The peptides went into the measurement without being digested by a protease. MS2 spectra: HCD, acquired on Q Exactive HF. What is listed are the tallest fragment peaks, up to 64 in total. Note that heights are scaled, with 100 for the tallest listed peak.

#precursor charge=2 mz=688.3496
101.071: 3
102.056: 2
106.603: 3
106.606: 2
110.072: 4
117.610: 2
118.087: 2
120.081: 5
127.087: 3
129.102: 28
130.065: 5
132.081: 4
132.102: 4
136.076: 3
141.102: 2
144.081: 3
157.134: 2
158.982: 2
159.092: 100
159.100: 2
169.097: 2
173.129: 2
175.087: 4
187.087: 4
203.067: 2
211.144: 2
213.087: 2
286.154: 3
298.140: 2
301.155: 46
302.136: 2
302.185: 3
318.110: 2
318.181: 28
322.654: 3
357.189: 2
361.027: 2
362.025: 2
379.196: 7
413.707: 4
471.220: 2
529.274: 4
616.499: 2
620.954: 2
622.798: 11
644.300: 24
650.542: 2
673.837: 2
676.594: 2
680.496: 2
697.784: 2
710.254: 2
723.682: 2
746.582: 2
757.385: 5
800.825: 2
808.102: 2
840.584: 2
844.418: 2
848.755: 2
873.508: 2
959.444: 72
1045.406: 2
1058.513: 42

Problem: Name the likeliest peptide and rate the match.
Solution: REATADISDVWL
Estimated confidence: 99%

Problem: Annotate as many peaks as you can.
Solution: 132.102 (y1) | 318.181 (y2) | 286.154 (b2) | 357.189 (b3) | 529.274 (b5) | 644.300 (b6) | 322.654 (b6 2+) | 757.385 (b7) | 379.196 (b7 2+) | 844.418 (b8) | 959.444 (b9) | 1058.513 (b10) | 622.798 (b11 2+) | 413.707 (b8-H2O 2+) | 471.220 (b9-H2O 2+) | 203.067 (int(SD)) | 302.136 (int(EAT)) | 102.056 (immonium E) | 159.092 (immonium W)

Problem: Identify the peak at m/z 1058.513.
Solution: The peak at m/z 1058.513 is the ion b10, which here means the first 10 residues (REATADISDV), charge 1+.

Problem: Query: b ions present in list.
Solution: b2, b3, b5, b6, b7, b8, b9, b10 and b11.

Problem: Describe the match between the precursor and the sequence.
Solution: m/z (calc) = 688.3462; error = +4.9 ppm.

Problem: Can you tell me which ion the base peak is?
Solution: The ion observed at m/z 159.092 is immonium W. It represents the immonium ion of tryptophan.